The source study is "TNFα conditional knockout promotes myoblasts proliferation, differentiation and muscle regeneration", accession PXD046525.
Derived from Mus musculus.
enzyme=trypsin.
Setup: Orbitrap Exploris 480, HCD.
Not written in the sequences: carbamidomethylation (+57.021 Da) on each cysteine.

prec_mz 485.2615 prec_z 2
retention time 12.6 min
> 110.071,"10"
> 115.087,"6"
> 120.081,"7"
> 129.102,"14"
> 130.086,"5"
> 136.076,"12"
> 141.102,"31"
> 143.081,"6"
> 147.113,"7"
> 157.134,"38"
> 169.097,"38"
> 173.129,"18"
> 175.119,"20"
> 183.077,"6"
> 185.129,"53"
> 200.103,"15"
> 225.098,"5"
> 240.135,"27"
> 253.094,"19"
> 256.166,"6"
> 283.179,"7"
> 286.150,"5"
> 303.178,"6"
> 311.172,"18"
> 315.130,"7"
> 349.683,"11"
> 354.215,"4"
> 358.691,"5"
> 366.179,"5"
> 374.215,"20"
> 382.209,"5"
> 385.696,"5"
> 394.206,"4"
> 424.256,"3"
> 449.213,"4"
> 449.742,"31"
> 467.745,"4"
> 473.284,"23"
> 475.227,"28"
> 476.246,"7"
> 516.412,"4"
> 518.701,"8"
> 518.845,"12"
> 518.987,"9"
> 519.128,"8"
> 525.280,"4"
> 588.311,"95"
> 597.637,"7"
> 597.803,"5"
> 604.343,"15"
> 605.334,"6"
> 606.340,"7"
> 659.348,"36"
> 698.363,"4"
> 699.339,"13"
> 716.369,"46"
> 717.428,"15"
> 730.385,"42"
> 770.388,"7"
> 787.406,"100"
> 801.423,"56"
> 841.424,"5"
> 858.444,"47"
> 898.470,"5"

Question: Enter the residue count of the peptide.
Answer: Residues: 10.

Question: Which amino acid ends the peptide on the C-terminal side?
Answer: R (arginine).

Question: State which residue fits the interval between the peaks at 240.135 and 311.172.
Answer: Spacing 71.037 -> alanine (A), residue mass 71.037.

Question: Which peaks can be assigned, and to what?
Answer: 175.119 is y1; 475.227 is y4; 588.311 is y5; 659.348 is y6; 730.385 is y7; 801.423 is y8; 898.470 is y9; 449.742 is y9^2; 169.097 is b2; 240.135 is b3; 311.172 is b4; 382.209 is b5; 141.102 is a2; 283.179 is a4; 354.215 is a5; 115.087 is int AA-CO; 143.081 is int AA; 157.134 is int AL-CO; 185.129 is int AL; 256.166 is int AAL; 424.256 is int PAAAL

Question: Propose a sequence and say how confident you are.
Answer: APAAALGQDR, 98%